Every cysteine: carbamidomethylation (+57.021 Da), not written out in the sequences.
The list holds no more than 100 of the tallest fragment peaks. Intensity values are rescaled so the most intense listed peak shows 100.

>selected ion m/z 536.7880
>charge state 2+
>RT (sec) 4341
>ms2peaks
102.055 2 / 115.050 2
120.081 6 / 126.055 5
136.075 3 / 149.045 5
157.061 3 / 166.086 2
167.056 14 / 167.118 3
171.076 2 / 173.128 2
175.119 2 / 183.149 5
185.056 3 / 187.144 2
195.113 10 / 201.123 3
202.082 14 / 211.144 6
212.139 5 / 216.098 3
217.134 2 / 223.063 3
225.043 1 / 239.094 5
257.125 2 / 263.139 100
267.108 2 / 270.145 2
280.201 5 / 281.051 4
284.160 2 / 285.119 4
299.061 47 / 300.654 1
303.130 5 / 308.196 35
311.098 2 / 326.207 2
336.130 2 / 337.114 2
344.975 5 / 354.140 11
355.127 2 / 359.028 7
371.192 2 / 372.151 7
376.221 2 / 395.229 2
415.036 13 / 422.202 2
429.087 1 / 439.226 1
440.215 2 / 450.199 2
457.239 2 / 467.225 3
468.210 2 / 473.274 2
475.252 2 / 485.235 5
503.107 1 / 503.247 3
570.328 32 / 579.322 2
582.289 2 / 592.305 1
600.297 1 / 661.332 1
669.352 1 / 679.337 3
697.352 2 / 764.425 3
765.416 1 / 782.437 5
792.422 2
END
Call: SNTSLPPLPF
Confidence in the match: 0.99
PTMs: none
Formula: C50H77N11O15
Mass error: +1.3 ppm
Share of listed intensity explained: 57%
From protein: Proliferation marker protein Ki-67 (MKI67, P46013)
Location: 2987-2996
Observed mass: 1071.561 Da
Interpreted peaks: y2 = 263.139; LPP internal = 308.196; y5 = 570.328; b2 = 202.082; PP internal = 195.113; b4-H2O = 372.151; imm F = 120.081; LP internal = 211.144; b5-H2O = 485.235; b3 = 303.130; LP-CO internal = 183.149; b3-H2O = 285.119; PP-CO internal = 167.118; b7-H2O = 679.337; b2-NH3 = 185.056; SL internal = 201.123; b5 = 503.247; NT internal = 216.098; b7 = 697.352; b8-H2O = 792.422; SLPP internal = 395.229; b6-H2O = 582.289; y1 = 166.086; y4 = 473.274; SL-CO internal = 173.128; y3 = 376.221; a5 = 475.252; a7 = 669.352; b6 = 600.297

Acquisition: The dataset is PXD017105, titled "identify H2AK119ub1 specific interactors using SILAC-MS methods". This one is from Homo sapiens. Protease: trypsin. Fragmentation was carried out by HCD, with Q Exactive as the instrument.